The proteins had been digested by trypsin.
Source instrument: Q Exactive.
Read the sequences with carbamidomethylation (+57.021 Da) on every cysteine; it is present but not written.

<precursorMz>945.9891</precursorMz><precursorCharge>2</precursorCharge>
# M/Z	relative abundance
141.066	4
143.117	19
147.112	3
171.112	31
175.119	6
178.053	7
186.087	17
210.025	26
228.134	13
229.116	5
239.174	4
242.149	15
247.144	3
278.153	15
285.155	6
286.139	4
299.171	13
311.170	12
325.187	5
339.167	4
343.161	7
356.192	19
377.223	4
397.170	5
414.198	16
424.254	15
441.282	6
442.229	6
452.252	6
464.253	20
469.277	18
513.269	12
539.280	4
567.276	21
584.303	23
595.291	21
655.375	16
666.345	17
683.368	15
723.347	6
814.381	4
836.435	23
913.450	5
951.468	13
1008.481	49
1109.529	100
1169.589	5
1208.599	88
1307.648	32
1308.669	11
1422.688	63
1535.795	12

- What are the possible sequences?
  AVANLDVVTGDLQMSVMK
Est. probability: 0.99

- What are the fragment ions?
  143.117 = a2; 147.112 = y1; 171.112 = b2; 186.087 = internal AN; 228.134 = internal NL; 229.116 = internal LD; 242.149 = b3; 278.153 = y2; 285.155 = internal VAN; 286.139 = internal GDL; 299.171 = internal ANL; 339.167 = b4-NH3; 343.161 = internal NLD; 356.192 = b4; 377.223 = y3; 414.198 = internal ANLD; 441.282 = a5; 442.229 = internal NLDV; 452.252 = b5-NH3; 464.253 = y4; 469.277 = b5; 567.276 = b6-NH3; 584.303 = b6; 595.291 = y5; 655.375 = a7; 666.345 = b7-NH3; 683.368 = b7; 723.347 = y6; 836.435 = y7; 951.468 = y8; 1008.481 = y9; 1109.529 = y10; 1208.599 = y11; 1422.688 = y13; 1535.795 = y14